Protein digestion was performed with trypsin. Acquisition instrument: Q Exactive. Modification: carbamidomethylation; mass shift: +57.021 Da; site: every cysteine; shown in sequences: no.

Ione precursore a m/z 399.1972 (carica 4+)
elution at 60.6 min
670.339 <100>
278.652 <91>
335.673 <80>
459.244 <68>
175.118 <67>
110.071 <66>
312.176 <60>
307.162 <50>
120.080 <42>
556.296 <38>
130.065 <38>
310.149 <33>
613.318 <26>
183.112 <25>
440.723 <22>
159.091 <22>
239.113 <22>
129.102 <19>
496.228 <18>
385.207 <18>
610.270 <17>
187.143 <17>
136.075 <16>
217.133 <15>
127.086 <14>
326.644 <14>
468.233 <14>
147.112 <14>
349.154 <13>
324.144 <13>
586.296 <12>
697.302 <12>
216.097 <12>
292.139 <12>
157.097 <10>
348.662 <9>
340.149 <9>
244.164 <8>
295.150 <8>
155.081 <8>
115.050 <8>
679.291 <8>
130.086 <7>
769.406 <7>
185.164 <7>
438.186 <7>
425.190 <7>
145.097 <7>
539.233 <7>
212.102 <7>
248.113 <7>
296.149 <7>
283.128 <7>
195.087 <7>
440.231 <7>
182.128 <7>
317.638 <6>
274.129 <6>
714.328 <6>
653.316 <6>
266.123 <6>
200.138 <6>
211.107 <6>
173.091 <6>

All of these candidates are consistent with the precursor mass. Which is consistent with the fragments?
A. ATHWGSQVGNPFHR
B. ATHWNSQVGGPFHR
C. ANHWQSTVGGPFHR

Candidate B, ATHWNSQVGGPFHR. b and y ion matches: 10 for A, 17 for B and 11 for C.

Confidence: 99%
Identified fragments: 670.339: y6, 278.652: y4^2, 335.673: y6^2, 459.244: y3, 175.118: y1, 110.071: immonium H, 312.176: y2, 307.162: y5^2, 120.080: immonium F, 556.296: y4, 310.149: b3, 613.318: y5, 440.723: y8-NH3^2, 159.091: immonium W, 239.113: internal TH, 129.102: internal VG-CO, 496.228: b4, 385.207: y7^2, 610.270: b5, 468.233: a4, 349.154: b6^2, 324.144: internal HW, 697.302: b6, 216.097: internal SQ, 292.139: b3-H2O, 157.097: internal VG, 340.149: b6-H2O^2, 295.150: y2-NH3, 155.081: b2-H2O, 115.050: internal GG, 679.291: b6-H2O, 769.406: y7, 438.186: internal HWN, 425.190: internal THW, 145.097: a2, 539.233: internal THWN, 212.102: internal GGP, 296.149: internal HW-CO, 653.316: y6-NH3, 173.091: b2